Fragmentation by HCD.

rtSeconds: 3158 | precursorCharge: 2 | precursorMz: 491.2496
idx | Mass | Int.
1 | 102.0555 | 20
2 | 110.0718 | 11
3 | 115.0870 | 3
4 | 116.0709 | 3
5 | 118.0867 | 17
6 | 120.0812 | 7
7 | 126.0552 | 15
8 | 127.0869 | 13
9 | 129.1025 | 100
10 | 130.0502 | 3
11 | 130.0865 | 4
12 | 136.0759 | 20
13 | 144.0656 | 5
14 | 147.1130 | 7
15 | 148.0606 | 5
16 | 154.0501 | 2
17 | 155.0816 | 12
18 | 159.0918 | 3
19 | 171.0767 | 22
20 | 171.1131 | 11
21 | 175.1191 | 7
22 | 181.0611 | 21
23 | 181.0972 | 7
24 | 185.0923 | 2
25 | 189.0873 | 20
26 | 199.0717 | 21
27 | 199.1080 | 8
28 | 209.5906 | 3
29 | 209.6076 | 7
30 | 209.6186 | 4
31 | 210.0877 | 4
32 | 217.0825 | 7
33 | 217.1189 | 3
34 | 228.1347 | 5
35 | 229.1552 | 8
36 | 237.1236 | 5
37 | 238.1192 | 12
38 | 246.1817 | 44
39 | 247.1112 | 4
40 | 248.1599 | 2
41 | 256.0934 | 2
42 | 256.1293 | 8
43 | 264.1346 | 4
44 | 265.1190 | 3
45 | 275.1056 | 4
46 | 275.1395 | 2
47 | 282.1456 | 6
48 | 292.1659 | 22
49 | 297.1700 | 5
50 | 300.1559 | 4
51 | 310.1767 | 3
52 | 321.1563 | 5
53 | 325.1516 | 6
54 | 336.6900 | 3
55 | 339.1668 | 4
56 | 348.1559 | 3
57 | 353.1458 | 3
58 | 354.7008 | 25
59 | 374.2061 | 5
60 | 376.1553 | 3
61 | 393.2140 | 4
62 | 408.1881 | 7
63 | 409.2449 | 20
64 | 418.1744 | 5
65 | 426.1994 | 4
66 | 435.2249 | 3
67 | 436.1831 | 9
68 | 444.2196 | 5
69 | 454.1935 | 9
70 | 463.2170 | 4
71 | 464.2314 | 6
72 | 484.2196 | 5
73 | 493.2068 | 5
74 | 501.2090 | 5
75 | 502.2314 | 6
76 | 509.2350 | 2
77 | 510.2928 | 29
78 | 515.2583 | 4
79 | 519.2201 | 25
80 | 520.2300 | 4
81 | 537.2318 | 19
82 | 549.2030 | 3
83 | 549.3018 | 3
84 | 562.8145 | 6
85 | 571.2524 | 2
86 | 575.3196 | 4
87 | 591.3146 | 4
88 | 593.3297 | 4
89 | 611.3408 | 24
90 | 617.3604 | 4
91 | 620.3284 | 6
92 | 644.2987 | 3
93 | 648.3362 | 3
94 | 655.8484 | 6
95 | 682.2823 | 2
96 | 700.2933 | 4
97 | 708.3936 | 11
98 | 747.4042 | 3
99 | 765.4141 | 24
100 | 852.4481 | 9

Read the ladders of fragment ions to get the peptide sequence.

Converting the precursor at m/z 491.2496 (2+) to neutral mass gives 980.485 Da.

y ions, from the C-terminus, starting at water plus a proton (19.018):
y1 118.0867: +99.0689 = V
y2 246.1817: +128.0950 = K
y3 409.2449: +163.0632 = Y
y4 510.2928: +101.0479 = T
y5 611.3408: +101.0480 = T
y6 708.3936: +97.0528 = P
y7 765.4141: +57.0205 = G
y8 852.4481: +87.0340 = S
Remaining mass between the last y ion and MH+: 129.04 = E

Matched peptide: ESGPTTYKV. Calculated mass: 980.481 Da.

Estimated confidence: 99%
Peak assignments: y1 +V at 118.09, y2 +K at 246.18, y3 +Y at 409.24, y4 +T at 510.29, y5 +T at 611.34, y6 +P at 708.39, y6^2 at 354.70, y7 +G at 765.41, y8 +S at 852.45, b2 +ES at 217.08, y2-NH3 at 229.16, y5-H2O at 593.33, y5-H2O^2 at 297.17, y7-H2O at 747.40, y7-H2O^2 at 374.21, b2-H2O at 199.07, b3-H2O at 256.09, b4-H2O at 353.15, b5-H2O at 454.19, a1 at 102.06, a2 at 189.09, internal GPT-H2O at 238.12, internal GPT at 256.13, internal PTT-H2O at 282.15, internal PTT at 300.16, internal TYK at 393.21, internal PTTY at 463.22, internal PTTYK at 591.31, immonium Y at 136.08